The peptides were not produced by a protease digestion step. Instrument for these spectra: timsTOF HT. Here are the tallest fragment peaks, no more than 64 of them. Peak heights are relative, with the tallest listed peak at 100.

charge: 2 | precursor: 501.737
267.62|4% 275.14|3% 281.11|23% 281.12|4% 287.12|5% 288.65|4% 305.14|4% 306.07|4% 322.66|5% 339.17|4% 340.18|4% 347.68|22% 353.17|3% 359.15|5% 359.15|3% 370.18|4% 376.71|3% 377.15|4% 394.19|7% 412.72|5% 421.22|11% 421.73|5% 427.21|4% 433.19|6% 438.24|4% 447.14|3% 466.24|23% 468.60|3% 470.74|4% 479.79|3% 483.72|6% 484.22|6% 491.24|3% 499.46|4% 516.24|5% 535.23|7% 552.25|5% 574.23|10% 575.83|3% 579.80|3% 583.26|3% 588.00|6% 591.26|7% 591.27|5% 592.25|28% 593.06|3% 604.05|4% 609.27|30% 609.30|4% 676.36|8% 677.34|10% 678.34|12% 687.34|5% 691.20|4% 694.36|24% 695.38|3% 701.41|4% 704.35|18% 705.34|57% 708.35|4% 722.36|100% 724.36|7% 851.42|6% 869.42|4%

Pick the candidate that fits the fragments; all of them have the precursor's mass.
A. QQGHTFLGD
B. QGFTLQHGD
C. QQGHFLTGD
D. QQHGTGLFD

Choice D, QQHGTGLFD. A count of matched b and y ions gives 2 for A, 1 for B, 1 for C and 8 for D.

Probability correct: 0.95
Assigned peaks:
  281.11 y2
  609.30 y6
  394.19 b3
  552.25 b5
  609.27 b6
  305.14 b6++
  722.36 b7
  869.42 b8
  591.27 y6-H2O
  377.15 b3-NH3
  433.19 b4-H2O
  535.23 b5-NH3
  267.62 b5-H2O++
  591.26 b6-H2O
  592.25 b6-NH3
  704.35 b7-H2O
  705.34 b7-NH3
  353.17 b7-NH3++
  851.42 b8-H2O
  694.36 a7